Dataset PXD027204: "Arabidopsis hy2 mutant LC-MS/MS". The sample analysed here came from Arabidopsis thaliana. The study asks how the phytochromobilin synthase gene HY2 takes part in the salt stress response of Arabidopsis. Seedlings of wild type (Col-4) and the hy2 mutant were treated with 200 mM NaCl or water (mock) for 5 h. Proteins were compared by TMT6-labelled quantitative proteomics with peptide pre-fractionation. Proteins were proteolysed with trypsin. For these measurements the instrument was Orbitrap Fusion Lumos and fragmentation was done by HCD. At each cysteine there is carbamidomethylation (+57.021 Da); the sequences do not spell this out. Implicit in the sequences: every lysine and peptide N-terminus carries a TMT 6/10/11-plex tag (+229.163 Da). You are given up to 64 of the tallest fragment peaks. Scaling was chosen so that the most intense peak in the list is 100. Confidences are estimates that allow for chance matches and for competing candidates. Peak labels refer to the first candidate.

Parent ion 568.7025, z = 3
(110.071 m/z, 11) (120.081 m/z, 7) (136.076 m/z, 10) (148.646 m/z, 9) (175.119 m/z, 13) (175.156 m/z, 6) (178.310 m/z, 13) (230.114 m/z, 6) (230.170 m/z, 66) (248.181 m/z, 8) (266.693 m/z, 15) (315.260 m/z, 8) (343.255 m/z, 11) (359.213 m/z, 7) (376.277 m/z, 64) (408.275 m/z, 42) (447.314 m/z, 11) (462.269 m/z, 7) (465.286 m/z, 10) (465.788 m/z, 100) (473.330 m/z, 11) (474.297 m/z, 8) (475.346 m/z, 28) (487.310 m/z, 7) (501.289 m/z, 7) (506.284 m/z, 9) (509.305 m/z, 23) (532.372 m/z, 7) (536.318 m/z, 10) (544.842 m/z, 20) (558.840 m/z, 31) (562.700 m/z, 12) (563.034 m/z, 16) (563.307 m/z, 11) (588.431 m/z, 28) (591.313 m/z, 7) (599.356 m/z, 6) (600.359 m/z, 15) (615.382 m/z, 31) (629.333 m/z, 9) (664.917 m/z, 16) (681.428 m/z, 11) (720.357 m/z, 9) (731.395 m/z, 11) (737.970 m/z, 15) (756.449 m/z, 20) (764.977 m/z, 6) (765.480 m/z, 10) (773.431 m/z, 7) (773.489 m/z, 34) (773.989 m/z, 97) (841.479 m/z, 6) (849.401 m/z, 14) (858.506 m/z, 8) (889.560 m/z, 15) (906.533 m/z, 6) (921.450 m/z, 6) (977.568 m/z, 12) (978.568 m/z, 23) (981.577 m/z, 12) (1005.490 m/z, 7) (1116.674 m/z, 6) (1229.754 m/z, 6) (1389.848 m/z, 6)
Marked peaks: y1 +K = 376.28, y2 +V = 475.35, y3 +L = 588.43, b4++ = 465.79, b5++ +S = 509.31, b6 +V = 1116.67, b6++ = 558.84, b7 +L = 1229.75, b7++ = 615.38, b8++ +V = 664.92, y7-NH3++ = 501.29, precursor-H2O+++ = 562.70, intact tag = 230.17, precursor-H2O+++ 13C = 563.03
Possible sequences:
1. VKDESVLVK (highly likely)
2. VKEDSVLVK (less likely)
Mods: only the fixed ones
Chemical formula: C69[13C]12H141N14[15N]3O21
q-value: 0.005
Measured neutral mass: 1703.086 Da
Residues whose order the peaks leave open: V1-E4